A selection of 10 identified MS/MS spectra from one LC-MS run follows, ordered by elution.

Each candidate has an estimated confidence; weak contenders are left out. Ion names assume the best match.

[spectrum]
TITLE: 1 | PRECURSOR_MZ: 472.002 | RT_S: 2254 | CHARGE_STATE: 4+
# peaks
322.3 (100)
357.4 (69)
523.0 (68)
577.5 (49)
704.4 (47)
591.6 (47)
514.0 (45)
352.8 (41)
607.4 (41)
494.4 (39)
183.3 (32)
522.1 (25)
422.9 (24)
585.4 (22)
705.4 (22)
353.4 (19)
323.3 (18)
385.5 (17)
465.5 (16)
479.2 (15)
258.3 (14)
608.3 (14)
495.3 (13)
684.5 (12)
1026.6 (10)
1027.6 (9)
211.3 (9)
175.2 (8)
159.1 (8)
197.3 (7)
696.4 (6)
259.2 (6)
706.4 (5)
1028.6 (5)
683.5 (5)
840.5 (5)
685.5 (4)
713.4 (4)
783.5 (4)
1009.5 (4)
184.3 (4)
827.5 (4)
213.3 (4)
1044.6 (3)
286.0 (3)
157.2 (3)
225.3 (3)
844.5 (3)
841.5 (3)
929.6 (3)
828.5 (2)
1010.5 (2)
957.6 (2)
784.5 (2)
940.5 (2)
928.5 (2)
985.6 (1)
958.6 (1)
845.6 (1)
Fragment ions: y1+ 175.2 | y2+ 322.3 | y6++ 352.8 | b6++ 357.4 | b7++ 422.9 | b8++ 479.2 | y4+ 494.4 | y4+ isotope 495.3 | b9-H2O++ 514.0 | b9++ 523.0 | b10++ 591.6 | y5+ 607.4 | y5+ isotope 608.3 | y6+ 704.4 | y6+ isotope 705.4 | b6+ 713.4 | b7-NH3+ 827.5 | b7-NH3+ isotope 828.5 | b7+ 844.5 | b7+ isotope 845.6 | y8+ 928.5 | b8+ 957.6 | b8+ isotope 958.6 | b9-H2O+ 1026.6 | b9+ 1044.6
Assignment: RRLTADMISHPLGDFR
Probability: 99%
Matched intensity: 65%; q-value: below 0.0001; Precursor neutral mass: 1883.979 Da; Stretches of unproven order: R1-D6, G13-D14

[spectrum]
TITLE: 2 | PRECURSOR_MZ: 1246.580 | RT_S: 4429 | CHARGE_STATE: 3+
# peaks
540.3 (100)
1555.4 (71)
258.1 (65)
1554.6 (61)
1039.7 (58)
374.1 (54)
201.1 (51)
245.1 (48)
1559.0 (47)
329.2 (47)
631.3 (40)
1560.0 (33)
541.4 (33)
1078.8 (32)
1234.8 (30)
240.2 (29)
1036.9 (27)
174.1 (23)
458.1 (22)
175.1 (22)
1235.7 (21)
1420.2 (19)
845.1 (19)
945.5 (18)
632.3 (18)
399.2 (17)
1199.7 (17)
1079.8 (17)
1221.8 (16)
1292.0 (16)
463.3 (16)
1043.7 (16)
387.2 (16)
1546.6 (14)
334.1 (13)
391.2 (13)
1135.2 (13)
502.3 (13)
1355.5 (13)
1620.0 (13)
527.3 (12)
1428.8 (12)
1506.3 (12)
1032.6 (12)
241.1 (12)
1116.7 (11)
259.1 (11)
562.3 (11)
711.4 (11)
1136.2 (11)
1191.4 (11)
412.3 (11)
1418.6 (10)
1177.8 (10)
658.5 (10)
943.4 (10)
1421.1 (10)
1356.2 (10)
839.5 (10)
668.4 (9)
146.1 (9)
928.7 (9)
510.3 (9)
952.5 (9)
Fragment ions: a1+ 146.1 | b1+ 174.1 | b2+ 245.1 | y2-NH3+ 258.1 | y3-NH3+ 329.2 | b3+ 374.1 | b4+ 502.3 | y5+ 540.3 | y5+ isotope 541.4 | b5+ 631.3 | b5+ isotope 632.3 | y6+ 668.4 | y16++ 943.4 | y8+ 945.5 | y19++ 1078.8 | y20++ 1135.2 | y22++ 1234.8 | y24++ 1355.5 | y28++ 1554.6
Assignment: [Acetyl]-MAEQEPTAEQLAQIAAENEEDEHSVNYKPPAQK
Probability: 90%
Matched intensity: 44%; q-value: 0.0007; Precursor neutral mass: 3736.718 Da; Stretches of unproven order: P6-E9, Q10-L11, A12-Q13, A15-E17, N18-V25, N26-Y27, P29-K33

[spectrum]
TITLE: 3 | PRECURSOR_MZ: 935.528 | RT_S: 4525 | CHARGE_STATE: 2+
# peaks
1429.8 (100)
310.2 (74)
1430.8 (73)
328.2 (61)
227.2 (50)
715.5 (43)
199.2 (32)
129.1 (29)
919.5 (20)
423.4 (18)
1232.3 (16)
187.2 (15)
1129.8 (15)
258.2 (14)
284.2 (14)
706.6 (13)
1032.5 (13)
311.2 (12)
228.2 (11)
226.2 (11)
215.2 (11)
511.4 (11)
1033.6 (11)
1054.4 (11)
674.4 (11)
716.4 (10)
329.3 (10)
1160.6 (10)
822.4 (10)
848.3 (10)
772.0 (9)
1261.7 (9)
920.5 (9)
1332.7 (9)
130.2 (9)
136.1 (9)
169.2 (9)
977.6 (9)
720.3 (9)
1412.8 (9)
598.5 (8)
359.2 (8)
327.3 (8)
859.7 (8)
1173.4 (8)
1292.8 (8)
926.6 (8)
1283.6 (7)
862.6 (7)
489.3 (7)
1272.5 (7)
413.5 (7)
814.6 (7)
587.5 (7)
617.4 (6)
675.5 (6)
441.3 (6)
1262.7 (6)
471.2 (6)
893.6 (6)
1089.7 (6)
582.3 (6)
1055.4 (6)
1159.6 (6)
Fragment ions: y1-H2O+ 129.1 | a2+ 199.2 | b2+ 227.2 | b3-H2O+ 310.2 | b3+ 328.2 | y3-NH3+ 359.2 | a4+ 413.5 | b4-H2O+ 423.4 | b4+ 441.3 | y4-H2O+ 471.2 | y4+ 489.3 | y5+ 617.4 | y13-H2O++ 706.6 | y13++ 715.5 | y6+ 720.3 | y14++ 772.0 | y15++ 822.4 | y7+ 848.3 | y8+ 919.5 | y8+ isotope 920.5 | precursor-H2O++ 926.6 | y9+ 1032.5 | y9+ isotope 1033.6 | y10+ 1160.6 | y11+ 1261.7 | y11+ isotope 1262.7 | y12+ 1332.7 | y13-NH3+ 1412.8 | y13+ 1429.8 | y13+ isotope 1430.8
Assignment: IITIPATQLAQCQLQTK
Probability: 90%
Precursor neutral mass: 1869.041 Da

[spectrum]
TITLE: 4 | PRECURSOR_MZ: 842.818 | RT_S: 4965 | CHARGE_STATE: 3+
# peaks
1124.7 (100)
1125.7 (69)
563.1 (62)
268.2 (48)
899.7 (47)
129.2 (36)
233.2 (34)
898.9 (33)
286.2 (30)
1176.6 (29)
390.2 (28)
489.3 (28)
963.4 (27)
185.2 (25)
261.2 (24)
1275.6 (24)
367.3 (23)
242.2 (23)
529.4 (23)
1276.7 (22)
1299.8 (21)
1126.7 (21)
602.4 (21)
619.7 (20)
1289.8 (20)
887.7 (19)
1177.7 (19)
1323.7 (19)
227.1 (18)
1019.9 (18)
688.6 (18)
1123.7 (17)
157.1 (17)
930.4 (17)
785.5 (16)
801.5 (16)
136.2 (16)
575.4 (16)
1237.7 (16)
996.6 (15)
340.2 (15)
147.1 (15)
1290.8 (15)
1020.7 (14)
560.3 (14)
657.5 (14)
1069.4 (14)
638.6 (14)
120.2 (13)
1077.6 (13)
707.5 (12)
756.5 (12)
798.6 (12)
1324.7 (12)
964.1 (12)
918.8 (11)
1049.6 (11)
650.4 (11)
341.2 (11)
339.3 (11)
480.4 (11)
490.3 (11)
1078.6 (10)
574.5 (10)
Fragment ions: immonium F 120.2 | y1-H2O+ 129.2 | y1+ 147.1 | a2+ 233.2 | b2+ 261.2 | y2-NH3+ 286.2 | b3+ 390.2 | b4+ 489.3 | b4+ isotope 490.3 | y4+ 529.4 | y9++ 563.1 | b5+ 602.4 | y10++ 619.7 | y5+ 657.5 | y19+++ 756.5 | y6+ 785.5 | y15++ 898.9 | y16++ 963.4 | y17++ 1019.9 | a9+ 1049.6 | y18++ 1069.4 | b9+ 1077.6 | b9+ isotope 1078.6 | y9+ 1124.7 | y9+ isotope 1125.7 | b10+ 1176.6 | b10+ isotope 1177.7 | y10+ 1237.7 | b11+ 1289.8 | b11+ isotope 1290.8
Assignment: FLEVIKPFCVILPEIQKPERK
Probability: 90%
Precursor neutral mass: 2525.432 Da

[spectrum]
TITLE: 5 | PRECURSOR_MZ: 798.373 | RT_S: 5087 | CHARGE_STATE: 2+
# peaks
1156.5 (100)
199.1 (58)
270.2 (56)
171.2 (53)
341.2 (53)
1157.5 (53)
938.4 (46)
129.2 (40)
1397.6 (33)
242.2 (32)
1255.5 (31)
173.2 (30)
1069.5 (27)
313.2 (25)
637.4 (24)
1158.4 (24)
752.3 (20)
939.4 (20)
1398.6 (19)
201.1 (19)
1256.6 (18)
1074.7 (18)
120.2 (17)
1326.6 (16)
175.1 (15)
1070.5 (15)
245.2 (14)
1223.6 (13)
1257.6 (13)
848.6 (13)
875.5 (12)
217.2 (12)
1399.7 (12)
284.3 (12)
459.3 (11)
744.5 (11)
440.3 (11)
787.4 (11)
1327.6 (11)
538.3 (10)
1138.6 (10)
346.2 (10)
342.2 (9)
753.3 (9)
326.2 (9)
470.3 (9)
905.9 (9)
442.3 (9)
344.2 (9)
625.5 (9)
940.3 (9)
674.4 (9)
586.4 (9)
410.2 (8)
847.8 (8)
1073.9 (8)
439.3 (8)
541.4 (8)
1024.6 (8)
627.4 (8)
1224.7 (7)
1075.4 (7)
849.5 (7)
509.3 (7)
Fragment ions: a2+ 171.2 | y1+ 175.1 | b2+ 199.1 | a3+ 242.2 | b3+ 270.2 | a4+ 313.2 | b4+ 341.2 | b5+ 440.3 | b6-H2O+ 509.3 | y4+ 538.3 | y5+ 637.4 | y6+ 752.3 | y6+ isotope 753.3 | y7+ 938.4 | y7+ isotope 939.4 | y8+ 1069.5 | y8+ isotope 1070.5 | y9+ 1156.5 | y9+ isotope 1157.5 | y10+ 1255.5 | y10+ isotope 1256.6 | y11+ 1326.6 | y11+ isotope 1327.6 | y12+ 1397.6 | y12+ isotope 1398.6
Assignment: VVAAVSMWDVCMER
Probability: 90%
Precursor neutral mass: 1594.731 Da

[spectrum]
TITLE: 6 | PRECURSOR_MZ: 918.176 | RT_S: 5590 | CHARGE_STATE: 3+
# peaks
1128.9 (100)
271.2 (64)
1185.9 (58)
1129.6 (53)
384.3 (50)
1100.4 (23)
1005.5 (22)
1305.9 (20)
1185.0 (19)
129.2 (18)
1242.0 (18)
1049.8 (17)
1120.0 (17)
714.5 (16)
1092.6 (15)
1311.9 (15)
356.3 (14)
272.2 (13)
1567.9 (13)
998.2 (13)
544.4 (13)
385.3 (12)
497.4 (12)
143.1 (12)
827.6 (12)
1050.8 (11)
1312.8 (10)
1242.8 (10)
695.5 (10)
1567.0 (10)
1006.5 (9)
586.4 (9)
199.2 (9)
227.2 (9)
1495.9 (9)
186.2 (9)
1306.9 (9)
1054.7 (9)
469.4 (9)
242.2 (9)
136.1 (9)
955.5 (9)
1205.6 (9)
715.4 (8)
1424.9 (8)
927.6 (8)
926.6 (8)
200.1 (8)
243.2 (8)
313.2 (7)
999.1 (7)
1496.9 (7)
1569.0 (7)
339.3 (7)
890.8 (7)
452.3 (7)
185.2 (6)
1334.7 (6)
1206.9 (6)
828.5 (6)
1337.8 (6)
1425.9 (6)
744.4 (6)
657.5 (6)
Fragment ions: y1-H2O+ 129.2 | b3++ 136.1 | b2+ 143.1 | b3+ 271.2 | a4+ 356.3 | b4+ 384.3 | b4+ isotope 385.3 | y4-H2O+ or a5+ 469.4 | b5+ 497.4 | y5+ 544.4 | y6+ 657.5 | y7+ 714.5 | y7+ isotope 715.4 | y8+ 827.6 | y8+ isotope 828.5 | y17++ 890.8 | y9+ 926.6 | b10-H2O+ 955.5 | y19++ 998.2 | y20++ 1049.8 | y10+ 1054.7 | y21++ 1100.4 | y22++ 1128.9 | y23++ 1185.0 | y24++ 1242.0 | y25++ 1305.9 | y12+ 1311.9 | y12+ isotope 1312.8 | y13+ 1424.9 | y13+ isotope 1425.9 | y14+ 1495.9 | y14+ isotope 1496.9 | y15+ 1567.0
Assignment: AAQLIGTCSQNVAAIQEQVLGLGALRK
Probability: 90%
Precursor neutral mass: 2751.506 Da

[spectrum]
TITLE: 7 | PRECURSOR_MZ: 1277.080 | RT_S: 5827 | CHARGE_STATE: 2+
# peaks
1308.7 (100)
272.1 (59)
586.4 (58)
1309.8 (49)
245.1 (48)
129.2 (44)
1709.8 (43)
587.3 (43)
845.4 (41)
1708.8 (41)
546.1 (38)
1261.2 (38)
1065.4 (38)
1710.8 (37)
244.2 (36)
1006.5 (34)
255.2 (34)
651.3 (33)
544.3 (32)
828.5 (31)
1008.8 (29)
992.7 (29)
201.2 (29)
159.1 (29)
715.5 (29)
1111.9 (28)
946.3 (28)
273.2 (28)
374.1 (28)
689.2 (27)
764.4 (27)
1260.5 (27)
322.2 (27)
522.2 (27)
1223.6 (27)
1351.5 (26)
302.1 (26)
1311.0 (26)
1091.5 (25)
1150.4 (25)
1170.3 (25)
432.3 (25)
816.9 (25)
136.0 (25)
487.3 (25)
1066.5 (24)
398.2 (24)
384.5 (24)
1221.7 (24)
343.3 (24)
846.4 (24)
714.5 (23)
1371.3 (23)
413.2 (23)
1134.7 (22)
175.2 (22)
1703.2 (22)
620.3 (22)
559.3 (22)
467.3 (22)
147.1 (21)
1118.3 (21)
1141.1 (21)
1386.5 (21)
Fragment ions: y1+ 175.2 | a2+ 272.1 | y2+ 322.2 | b3-NH3+ 398.2 | y4+ 522.2 | b4+ 544.3 | y5+ 651.3 | y6+ 764.4 | b7+ 845.4 | b7+ isotope 846.4 | y8+ 1006.5 | y9+ 1134.7 | y10+ 1221.7 | y11+ 1308.7 | y11+ isotope 1309.8 | y15+ 1708.8 | y15+ isotope 1709.8
Assignment: WIDEEGDPCTVSSQLELEEAFR
Probability: 90%
Precursor neutral mass: 2552.145 Da

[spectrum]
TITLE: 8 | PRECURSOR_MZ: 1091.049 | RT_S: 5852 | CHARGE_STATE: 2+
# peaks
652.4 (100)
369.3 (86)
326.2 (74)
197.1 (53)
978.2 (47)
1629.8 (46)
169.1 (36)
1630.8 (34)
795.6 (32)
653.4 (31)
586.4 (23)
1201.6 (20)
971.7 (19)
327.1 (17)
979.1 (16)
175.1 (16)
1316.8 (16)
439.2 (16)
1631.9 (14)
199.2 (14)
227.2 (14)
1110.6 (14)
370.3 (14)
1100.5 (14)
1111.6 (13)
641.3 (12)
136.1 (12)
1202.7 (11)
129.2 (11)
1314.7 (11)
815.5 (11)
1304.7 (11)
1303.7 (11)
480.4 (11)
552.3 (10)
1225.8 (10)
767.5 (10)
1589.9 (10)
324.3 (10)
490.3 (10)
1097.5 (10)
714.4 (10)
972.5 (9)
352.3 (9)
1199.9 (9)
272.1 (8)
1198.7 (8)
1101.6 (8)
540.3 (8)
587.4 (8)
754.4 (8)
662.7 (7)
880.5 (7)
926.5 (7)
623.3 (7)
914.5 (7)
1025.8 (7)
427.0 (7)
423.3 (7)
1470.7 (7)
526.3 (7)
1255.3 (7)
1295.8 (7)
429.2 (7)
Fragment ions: y1+ 175.1 | a2+ 199.2 | b2+ 227.2 | y2+ 272.1 | b3+ 324.3 | y3-NH3+ 352.3 | y3+ 369.3 | y3+ isotope 370.3 | b4+ 423.3 | b5+ 552.3 | y6+ 652.4 | y6+ isotope 653.4 | y7+ 767.5 | y15++ 815.5 | y8+ 914.5 | y9+ 971.7 | y9+ isotope 972.5 | y18++ 978.2 | y10+ 1100.5 | y10+ isotope 1101.6 | y11+ 1201.6 | y11+ isotope 1202.7 | y12+ 1314.7 | y15+ 1629.8 | y15+ isotope 1630.8
Assignment: LLPVEPCDLTEGFDPSVPPR
Probability: 90%
Precursor neutral mass: 2180.083 Da

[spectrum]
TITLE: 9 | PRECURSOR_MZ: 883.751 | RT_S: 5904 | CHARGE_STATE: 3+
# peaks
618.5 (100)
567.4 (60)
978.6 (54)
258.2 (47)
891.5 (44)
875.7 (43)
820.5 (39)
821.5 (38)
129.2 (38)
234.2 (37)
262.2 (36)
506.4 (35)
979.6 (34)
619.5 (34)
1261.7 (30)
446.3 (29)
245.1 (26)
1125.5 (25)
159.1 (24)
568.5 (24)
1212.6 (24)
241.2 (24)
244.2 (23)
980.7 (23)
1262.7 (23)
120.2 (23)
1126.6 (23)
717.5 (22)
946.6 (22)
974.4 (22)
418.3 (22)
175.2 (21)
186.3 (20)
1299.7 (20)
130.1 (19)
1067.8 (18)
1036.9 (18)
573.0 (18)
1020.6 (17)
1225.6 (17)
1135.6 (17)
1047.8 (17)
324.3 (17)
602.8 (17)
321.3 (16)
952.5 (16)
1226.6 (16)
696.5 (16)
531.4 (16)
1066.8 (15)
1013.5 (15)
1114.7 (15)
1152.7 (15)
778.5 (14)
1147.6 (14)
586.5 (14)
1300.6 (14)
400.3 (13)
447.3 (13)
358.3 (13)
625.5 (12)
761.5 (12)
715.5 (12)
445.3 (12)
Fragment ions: immonium F 120.2 | y1-H2O+ 129.2 | y2+ 234.2 | b2-H2O+ 244.2 | b2-NH3+ 245.1 | b2+ 262.2 | y3+ 321.3 | b4-H2O+ 418.3 | y9++ or b9++ 446.3 | b5-H2O+ 531.4 | y6+ 618.5 | y6+ isotope 619.5 | y7+ 717.5 | b8+ 778.5 | y8+ 820.5 | y9+ or b9+ 891.5 | y10+ 978.6 | y10+ isotope 979.6 | b10+ 1020.6 | y11+ 1125.5 | b11+ 1135.6 | y12+ 1212.6 | y13+ 1299.7 | y13+ isotope 1300.6
Assignment: NFSSISAALEDSQSSFSACVPSLSSK
Probability: 90%
Precursor neutral mass: 2648.231 Da

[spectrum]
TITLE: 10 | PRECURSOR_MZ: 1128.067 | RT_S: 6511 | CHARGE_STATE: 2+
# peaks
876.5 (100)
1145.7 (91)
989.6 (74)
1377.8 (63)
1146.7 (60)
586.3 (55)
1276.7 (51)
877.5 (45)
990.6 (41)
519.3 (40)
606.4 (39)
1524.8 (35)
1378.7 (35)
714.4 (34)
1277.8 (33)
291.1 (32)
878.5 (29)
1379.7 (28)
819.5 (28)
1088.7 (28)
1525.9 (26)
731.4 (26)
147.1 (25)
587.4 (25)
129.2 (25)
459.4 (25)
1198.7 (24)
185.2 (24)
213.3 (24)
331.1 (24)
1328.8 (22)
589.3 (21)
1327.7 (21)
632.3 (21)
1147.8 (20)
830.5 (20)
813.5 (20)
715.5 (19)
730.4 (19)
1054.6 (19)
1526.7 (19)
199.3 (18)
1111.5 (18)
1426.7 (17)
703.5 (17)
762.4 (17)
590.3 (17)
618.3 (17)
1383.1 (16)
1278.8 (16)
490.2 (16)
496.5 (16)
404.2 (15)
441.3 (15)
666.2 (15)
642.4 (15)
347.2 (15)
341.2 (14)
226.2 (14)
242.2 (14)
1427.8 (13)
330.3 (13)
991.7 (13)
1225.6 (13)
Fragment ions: y1-H2O+ 129.2 | y1+ 147.1 | a2+ 185.2 | b2+ 213.3 | y2-H2O+ 242.2 | y4-H2O+ 441.3 | y4+ 459.4 | y5-NH3+ 589.3 | y5+ 606.4 | a7+ 632.3 | b7-H2O+ 642.4 | b8+ 731.4 | y7+ 762.4 | y8+ 819.5 | y9+ 876.5 | y9+ isotope 877.5 | y10+ 989.6 | y10+ isotope 990.6 | y11+ 1088.7 | y12+ 1145.7 | y12+ isotope 1146.7 | y13+ 1276.7 | y13+ isotope 1277.8 | y14+ 1377.8 | y14+ isotope 1378.7 | b14+ 1379.7 | y15+ 1524.8 | y15+ isotope 1525.9
Assignment: IVDDCGGAFTMGVIGGGVFQAIK
Probability: 90%
Precursor neutral mass: 2254.119 Da

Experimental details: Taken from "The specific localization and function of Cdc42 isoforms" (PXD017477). The sample material stems from Homo sapiens. GFP-Trap pull-down from transfected HEK cell lysates, on-bead trypsin/LysC digestion, C18 StageTip desalting; nanoLC C18 50 cm, 100 min gradient, Orbitrap Fusion with HCD and ion-trap MS/MS; Sequest HT/Proteome Discoverer search results (.msf). Conditions of this sample: strain: HEK; material: cell lysate; extract: GFP-Trap immunoprecipitation, on-bead trypsin/LysC digest; time: 2 days after transfection. Digested with trypsin. The peptide ions were fragmented by HCD; the mass spectrometer was Orbitrap Fusion. Fragment m/z values are accurate only to about 0.5.